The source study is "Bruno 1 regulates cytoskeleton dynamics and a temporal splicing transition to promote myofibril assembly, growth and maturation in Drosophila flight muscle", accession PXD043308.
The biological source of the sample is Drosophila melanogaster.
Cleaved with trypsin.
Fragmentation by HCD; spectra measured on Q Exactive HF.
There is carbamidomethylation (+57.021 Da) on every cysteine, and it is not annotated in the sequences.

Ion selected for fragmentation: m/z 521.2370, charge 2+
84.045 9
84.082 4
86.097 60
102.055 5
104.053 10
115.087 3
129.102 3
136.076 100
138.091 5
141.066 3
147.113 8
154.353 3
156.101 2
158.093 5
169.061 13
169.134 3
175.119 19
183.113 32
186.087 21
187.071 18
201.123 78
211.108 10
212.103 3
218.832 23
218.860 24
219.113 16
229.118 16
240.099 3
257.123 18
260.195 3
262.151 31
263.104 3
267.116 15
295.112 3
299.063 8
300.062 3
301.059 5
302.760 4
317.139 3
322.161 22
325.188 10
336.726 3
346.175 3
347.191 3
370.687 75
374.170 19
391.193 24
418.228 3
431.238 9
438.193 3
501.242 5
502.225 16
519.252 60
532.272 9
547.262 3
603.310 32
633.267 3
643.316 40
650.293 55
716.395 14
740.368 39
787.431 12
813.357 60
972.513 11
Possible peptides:
* EVYMQESR, probability 99%
Modified residues: none
Error: -0.2 ppm
Organism: Drosophila melanogaster
Measured neutral mass: 1040.459 Da
Residues whose order the peaks leave open: E1-V2
Ion assignments:
84.045 9 imm E-H2O
84.082 4 ?
86.097 60 ?
102.055 5 a1
104.053 10 imm M
115.087 3 ?
129.102 3 ?
136.076 100 imm Y
138.091 5 ?
141.066 3 ?
147.113 8 ?
154.353 3 ?
156.101 2 ?
158.093 5 y1-NH3
169.061 13 ?
169.134 3 ?
175.119 19 y1
183.113 32 ?
186.087 21 ?
187.071 18 ?
201.123 78 a2
211.108 10 b2-H2O
212.103 3 ?
218.832 23 ?
218.860 24 ?
219.113 16 ?
229.118 16 b2
240.099 3 ?
257.123 18 ?
260.195 3 ?
262.151 31 y2
263.104 3 ?
267.116 15 internal-YM-CO
295.112 3 internal-YM
299.063 8 ?
300.062 3 ?
301.059 5 ?
302.760 4 ?
317.139 3 y5-NH3 2+
322.161 22 ?
325.188 10 ?
336.726 3 ?
346.175 3 ?
347.191 3 ?
370.687 75 ?
374.170 19 b3-H2O
391.193 24 y3
418.228 3 ?
431.238 9 ?
438.193 3 ?
501.242 5 y4-H2O
502.225 16 y4-NH3
519.252 60 y4
532.272 9 ?
547.262 3 ?
603.310 32 ?
633.267 3 b5-H2O
643.316 40 ?
650.293 55 y5
716.395 14 ?
740.368 39 ?
787.431 12 ?
813.357 60 y6
972.513 11 ?